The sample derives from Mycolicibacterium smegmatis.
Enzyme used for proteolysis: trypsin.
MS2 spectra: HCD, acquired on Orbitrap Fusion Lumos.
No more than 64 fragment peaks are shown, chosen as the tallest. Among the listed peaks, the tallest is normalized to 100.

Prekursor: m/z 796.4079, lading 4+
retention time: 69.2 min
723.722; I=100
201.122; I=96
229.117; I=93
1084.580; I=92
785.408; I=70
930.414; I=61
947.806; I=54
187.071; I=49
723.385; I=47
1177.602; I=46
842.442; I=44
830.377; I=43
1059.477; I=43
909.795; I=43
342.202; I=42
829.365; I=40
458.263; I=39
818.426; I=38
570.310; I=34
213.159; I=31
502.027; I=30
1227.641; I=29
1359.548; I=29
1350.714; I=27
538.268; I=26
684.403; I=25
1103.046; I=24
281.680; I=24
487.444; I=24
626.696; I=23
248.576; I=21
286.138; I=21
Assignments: 458.263 [y8++]; 1084.580 [y19++]; 723.385 [y19+++]; 1177.602 [y21++]; 785.408 [y21+++]; 818.426 [y22+++]; 947.806 [y26+++]; 229.117 [b2]; 342.202 [b3]; 201.122 [a2]; 187.071 [internal-DA]; 286.138 [internal-DAV]; 723.722 [y19+++ isotope]
Putative peptide: DLIDSDAVGEPGELTREELLDALIKDAER
Assignment confidence: about even, 60%